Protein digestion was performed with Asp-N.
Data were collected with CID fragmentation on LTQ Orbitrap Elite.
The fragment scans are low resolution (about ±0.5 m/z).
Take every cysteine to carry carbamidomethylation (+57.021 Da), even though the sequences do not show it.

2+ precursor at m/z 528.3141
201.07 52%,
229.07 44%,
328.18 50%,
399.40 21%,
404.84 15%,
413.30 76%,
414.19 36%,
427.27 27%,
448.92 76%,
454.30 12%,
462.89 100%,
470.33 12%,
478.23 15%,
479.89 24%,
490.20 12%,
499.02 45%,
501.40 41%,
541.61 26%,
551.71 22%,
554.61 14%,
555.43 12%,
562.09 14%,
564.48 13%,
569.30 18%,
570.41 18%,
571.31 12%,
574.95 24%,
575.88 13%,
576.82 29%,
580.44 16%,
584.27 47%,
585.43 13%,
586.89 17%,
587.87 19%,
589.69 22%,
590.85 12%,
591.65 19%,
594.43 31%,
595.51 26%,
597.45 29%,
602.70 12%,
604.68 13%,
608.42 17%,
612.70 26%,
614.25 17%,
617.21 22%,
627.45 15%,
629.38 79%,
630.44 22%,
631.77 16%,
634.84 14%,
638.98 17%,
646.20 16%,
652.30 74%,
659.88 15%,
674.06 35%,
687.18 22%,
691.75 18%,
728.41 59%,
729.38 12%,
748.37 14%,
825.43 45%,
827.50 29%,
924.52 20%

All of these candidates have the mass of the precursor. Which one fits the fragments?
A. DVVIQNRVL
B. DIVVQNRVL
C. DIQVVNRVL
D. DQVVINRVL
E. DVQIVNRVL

B; DIVVQNRVL.

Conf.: 99%
Fragment assignments: 501.40 y4; 629.38 y5; 728.41 y6; 827.50 y7; 229.07 b2; 328.18 b3; 427.27 b4; 825.43 b7; 413.30 b7^2+; 924.52 b8; 462.89 b8^2+; 652.30 b6-NH3; 201.07 a2; 630.44 y5 isotope; 729.38 y6 isotope